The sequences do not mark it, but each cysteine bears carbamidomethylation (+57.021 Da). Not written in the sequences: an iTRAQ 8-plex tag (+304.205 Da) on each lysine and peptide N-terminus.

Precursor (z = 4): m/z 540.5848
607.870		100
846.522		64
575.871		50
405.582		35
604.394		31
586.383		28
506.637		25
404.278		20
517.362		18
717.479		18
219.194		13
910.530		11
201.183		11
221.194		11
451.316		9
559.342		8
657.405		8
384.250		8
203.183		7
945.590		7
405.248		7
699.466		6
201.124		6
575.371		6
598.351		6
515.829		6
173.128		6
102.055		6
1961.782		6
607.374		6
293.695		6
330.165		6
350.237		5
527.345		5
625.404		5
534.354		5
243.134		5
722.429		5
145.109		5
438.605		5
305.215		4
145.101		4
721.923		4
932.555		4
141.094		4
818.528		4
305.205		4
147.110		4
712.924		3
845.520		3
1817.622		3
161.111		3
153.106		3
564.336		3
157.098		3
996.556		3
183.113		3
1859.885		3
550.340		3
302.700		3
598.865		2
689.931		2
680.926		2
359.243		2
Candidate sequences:
1. VLSIEVPSKM(ox)K	0.99
Modifications: oxidation on M10
Intensity explained: 74%
Bonds covered: 10 of 10
Precursor neutral mass: 2158.310 Da
Fragment assignments: imm. E 102.06, int(LS-CO) 173.13, int(LS-H2O) 183.11, int(LS) 201.12, int(IE) 243.13, tag ion 305.22, int(SIE) 330.17, b1 404.28, y5+++ 405.58, y6+++ 438.61, y1 451.32, y3++ 515.83, b2 517.36, y4-CH4SO++ 527.35, y2-CH4SO 534.35, y4-H2O++ 550.34, y4++ 559.34, y5-CH4SO++ 575.87, b3-H2O 586.38, y2 598.35, y5-H2O++ 598.87, b3 604.39, y5++ 607.87, y6-CH4SO++ 625.40, y6++ 657.41, y7-CH4SO++ 689.93, b4-H2O 699.47, y7-H2O++ 712.92, b4 717.48, y7++ 721.92, y7++ isotope 722.43, a5 818.53, b5 846.52, b6 945.59

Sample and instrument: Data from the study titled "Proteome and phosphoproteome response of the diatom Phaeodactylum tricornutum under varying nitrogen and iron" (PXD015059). The sample originates from Phaeodactylum tricornutum. Sample details: material: cells; fraction: fraction 1. Measurements were performed with LTQ Orbitrap Velos as the instrument.